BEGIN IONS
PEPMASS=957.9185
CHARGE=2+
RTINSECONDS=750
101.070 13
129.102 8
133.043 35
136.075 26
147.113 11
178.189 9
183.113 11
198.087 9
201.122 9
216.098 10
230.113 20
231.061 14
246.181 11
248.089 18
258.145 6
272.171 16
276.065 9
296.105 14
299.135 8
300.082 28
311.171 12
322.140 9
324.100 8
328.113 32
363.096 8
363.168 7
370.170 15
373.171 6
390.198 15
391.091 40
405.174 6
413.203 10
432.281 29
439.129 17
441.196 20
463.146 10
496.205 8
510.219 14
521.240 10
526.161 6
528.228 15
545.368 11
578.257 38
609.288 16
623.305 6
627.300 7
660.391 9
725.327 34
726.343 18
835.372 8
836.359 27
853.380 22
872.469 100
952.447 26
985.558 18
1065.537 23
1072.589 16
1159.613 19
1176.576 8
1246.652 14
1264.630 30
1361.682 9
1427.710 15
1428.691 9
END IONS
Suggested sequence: DDC(+57.02)YDSSSLPDDISVVK
Confidence: very high, 99%
Mods: carbamidomethylation on C3 | Molecular formula: C79H123N19O34S | Error: +1.2 ppm | Share of listed intensity explained: 46% | Backbone bonds with an ion: 13 of 16 | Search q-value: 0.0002
Interpreted peaks: 129.10 (y1-H2O+); 133.04 (imm C(cam)); 136.08 (imm Y); 147.11 (y1+); 231.06 (b2+); 246.18 (y2+); 328.11 (int PDD); 363.10 (a3+); 391.09 (b3+); 413.20 (int SLPD); 432.28 (y4+); 439.13 (int DC(+57.02)Y); 441.20 (int LPDD); 526.16 (int C(+57.02)YDS); 528.23 (int PDDIS); 545.37 (y5+); 627.30 (int PDDISV); 660.39 (y6+); 872.47 (y8+); 985.56 (y9+); 1072.59 (y10+); 1159.61 (y11+); 1246.65 (y12+); 1361.68 (y13+)

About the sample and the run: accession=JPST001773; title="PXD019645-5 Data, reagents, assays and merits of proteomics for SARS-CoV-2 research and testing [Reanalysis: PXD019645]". Protein cleavage by trypsin. The instrument was Orbitrap Fusion Lumos.